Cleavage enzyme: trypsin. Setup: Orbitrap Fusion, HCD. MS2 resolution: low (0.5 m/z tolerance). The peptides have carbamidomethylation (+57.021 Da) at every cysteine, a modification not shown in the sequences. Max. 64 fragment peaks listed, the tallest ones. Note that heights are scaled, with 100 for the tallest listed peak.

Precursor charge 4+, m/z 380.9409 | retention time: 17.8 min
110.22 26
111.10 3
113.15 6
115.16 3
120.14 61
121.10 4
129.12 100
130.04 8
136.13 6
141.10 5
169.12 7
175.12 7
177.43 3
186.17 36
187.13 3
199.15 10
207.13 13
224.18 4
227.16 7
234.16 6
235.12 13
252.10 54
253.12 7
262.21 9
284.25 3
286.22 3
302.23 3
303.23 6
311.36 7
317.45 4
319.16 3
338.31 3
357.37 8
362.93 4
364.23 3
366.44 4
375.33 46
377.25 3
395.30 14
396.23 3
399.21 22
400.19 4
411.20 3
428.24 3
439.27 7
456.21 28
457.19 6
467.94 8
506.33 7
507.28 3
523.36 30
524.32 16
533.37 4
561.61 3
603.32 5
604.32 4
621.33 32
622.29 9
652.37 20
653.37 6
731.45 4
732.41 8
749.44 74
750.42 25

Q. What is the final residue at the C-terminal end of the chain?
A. K = lysine.

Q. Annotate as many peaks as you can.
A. 303.23 [y2], 523.36 [y4], 262.21 [y4 2+], 652.37 [y5], 749.44 [y6], 375.33 [y6 2+], 467.94 [y8 2+], 533.37 [y9 2+], 252.10 [b2], 399.21 [b3], 456.21 [b4], 129.12 [y1-H2O], 286.22 [y2-NH3], 506.33 [y4-NH3], 235.12 [b2-NH3], 224.18 [a2], 120.14 [imm(F)], 136.13 [imm(Y)], 400.19 [b3 isotope], 457.19 [b4 isotope], 507.28 [y4-NH3 isotope], 653.37 [y5 isotope], 750.42 [y6 isotope]

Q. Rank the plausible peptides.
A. {"HNFGMGKPEGYRK": "near certain"}

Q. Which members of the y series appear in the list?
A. y2, y4, y5, y6, y8 and y9.

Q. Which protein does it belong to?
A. Acetyl-coenzyme A carboxylase carboxyl transferase subunit alpha (accA, A0A7Y7URC0, Sphingomonas sanguinis), residues 127 to 139 (other genes whose proteins hold it: 1).